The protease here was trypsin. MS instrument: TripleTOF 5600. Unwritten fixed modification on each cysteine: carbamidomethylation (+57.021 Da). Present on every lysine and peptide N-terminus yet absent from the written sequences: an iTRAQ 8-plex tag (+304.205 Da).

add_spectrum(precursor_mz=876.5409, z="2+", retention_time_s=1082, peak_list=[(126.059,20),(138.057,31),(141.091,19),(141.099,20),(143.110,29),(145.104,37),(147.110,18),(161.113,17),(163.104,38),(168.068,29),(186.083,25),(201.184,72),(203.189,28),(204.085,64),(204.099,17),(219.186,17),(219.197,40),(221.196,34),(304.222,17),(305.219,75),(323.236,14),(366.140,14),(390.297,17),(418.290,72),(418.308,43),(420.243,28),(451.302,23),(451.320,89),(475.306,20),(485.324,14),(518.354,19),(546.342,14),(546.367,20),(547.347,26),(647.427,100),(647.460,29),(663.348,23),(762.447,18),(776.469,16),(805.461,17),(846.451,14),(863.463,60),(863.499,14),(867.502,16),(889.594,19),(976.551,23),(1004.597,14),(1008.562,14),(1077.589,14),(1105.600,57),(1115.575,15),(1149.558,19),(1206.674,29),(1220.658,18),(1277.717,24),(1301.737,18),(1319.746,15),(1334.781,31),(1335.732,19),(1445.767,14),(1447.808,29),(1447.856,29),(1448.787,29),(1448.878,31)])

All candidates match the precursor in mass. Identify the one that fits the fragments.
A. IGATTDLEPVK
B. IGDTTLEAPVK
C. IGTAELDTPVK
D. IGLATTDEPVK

Answer: A, IGATTDLEPVK.

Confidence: 99%
Explained peaks: 647.427 = y3 | 451.320 = y1 | 418.290 = b1 | 863.463 = b6 | 1105.600 = b8 | 1206.674 = y8 | 1277.717 = y9 | 976.551 = b7 | 475.306 = b2 | 518.354 = a3 | 1301.737 = b10 | 390.297 = a1 | 867.502 = prec-H2O²⁺ | 776.469 = y4 | 546.342 = b3 | 1004.597 = y6